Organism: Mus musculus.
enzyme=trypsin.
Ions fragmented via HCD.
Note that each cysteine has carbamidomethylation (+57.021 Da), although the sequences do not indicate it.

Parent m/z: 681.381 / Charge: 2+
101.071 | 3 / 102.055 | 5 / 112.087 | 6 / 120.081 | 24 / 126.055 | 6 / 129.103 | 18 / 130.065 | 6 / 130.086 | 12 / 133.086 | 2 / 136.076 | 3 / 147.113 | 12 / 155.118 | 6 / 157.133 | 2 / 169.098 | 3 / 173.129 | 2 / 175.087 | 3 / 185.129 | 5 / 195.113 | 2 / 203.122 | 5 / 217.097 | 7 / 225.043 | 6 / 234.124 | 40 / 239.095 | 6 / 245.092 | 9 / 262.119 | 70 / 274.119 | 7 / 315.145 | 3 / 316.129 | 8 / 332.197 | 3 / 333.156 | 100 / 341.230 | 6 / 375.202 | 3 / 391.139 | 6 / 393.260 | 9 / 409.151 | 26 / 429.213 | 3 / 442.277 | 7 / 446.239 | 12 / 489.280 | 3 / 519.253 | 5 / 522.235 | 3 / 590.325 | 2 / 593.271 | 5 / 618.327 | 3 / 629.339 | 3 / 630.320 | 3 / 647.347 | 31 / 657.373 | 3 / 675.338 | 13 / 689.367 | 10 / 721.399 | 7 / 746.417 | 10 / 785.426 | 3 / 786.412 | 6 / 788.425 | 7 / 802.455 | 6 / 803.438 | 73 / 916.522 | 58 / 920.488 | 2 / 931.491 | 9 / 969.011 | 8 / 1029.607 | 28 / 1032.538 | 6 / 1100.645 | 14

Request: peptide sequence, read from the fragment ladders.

Converting the precursor at m/z 681.381 (2+) to neutral mass gives 1360.747 Da.

y series, C-terminal end first, starting from the mass of water plus a proton (19.018):
y1 147.113: +128.095 = K
y 489.280: +342.167 = a gap that fits R + W (order open)
y 590.325: +101.045 = T
y 647.347: +57.022 = G
y 746.417: +99.070 = V
y 803.438: +57.021 = G
y 916.522: +113.084 = L/I
y 1029.607: +113.085 = L/I
y 1100.645: +71.038 = A
Remaining mass between the last y ion and MH+: 261.11 = a gap that fits F + N (order open)

b ladder (N-terminus first), start = proton (1.007):
b2 262.119: +261.112 = a gap that fits F + N (order open)
b3 333.156: +71.037 = A
b4 446.239: +113.083 = L/I

Combined: [261.112 Da]ALLGVGT[342.167 Da]K. These steps give only the mass of each gap. Mass does not tell L from I, so L stands for either.

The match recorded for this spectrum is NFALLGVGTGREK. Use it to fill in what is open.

NF accounts for the 261.112 gap (calc. 261.111).
GRE accounts for the 342.167 gap (calc. 342.165).
The whole peptide comes to 1360.746 Da, against 1360.747 measured.

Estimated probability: 99%
Annotation:
102.055	E immonium
112.087	R-NH3 immonium
120.081	F immonium
129.103	y1-H2O
130.086	y1-NH3
147.113	y1
157.133	int. AL-CO
185.129	int. AL
234.124	a2
245.092	b2-NH3
262.119	b2
315.145	b3-H2O
316.129	b3-NH3
332.197	int. FAL
333.156	b3
429.213	b4-NH3
446.239	b4
489.280	y4
590.325	y5
629.339	y6-H2O
630.320	y6-NH3
647.347	y6
746.417	y7
785.426	y8-H2O
786.412	y8-NH3
803.438	y8
916.522	y9
1029.607	y10
1100.645	y11